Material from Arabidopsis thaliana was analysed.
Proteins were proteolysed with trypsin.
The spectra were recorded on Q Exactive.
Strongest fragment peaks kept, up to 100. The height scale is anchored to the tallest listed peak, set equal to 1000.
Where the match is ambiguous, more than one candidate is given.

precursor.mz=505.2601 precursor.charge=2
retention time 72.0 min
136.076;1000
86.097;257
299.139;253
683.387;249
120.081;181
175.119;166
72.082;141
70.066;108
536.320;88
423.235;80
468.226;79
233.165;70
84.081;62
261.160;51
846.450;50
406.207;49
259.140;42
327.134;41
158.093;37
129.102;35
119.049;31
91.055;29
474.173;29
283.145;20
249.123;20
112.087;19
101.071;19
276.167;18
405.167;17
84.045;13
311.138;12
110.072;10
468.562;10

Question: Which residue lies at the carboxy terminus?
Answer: R, that is, arginine.

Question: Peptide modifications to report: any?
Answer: No, nothing to report.

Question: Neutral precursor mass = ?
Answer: 1008.506 Da, calculated as (m/z − 1.00728) × 2.

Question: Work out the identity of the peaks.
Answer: 175.119 y1 +R, 276.167 y2 +T, 423.235 y3 +F, 536.320 y4 +I, 683.387 y5 +F, 846.450 y6 +Y, 327.134 b2 +YY, 158.093 y1-NH3, 259.140 y2-NH3, 406.207 y3-NH3, 299.139 a2, 233.165 FI-CO internal, 249.123 FT internal, 261.160 FI internal, 283.145 YF-CO internal, 311.138 YF internal, 86.097 Imm-L/I, 112.087 Imm-R-NH3, 120.081 Imm-F, 136.076 Imm-Y

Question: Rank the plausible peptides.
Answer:
#1 YYFIFTR - 99%

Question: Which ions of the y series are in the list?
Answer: y1, y2, y3, y4, y5 and y6.

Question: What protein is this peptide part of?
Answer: Two pore calcium channel protein 1 (TPC1, Q94KI8), residues 63 to 69 (other genes whose proteins hold it: 3).